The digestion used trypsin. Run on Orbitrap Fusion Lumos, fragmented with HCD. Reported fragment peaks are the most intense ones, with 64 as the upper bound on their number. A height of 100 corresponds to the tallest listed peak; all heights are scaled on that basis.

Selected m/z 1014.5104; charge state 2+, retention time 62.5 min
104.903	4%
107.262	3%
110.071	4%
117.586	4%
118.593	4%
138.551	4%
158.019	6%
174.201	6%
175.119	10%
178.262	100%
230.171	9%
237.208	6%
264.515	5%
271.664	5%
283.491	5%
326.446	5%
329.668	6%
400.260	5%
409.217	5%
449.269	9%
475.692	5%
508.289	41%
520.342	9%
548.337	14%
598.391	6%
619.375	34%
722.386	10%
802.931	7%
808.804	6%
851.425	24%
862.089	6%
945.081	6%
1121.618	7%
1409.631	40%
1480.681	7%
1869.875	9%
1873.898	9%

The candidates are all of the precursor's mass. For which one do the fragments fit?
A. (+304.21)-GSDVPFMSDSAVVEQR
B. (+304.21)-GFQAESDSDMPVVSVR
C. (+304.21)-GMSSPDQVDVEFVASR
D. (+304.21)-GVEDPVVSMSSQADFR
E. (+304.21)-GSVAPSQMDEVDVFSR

E, namely (+304.21)-GSVAPSQMDEVDVFSR.

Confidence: secure, 99%
Peak identities: [(175.119, "y1"), (409.217, "y3"), (449.269, "b2"), (508.289, "y4"), (520.342, "a3"), (548.337, "b3"), (619.375, "b4"), (722.386, "y6"), (851.425, "y7"), (1409.631, "y12"), (1480.681, "y13")]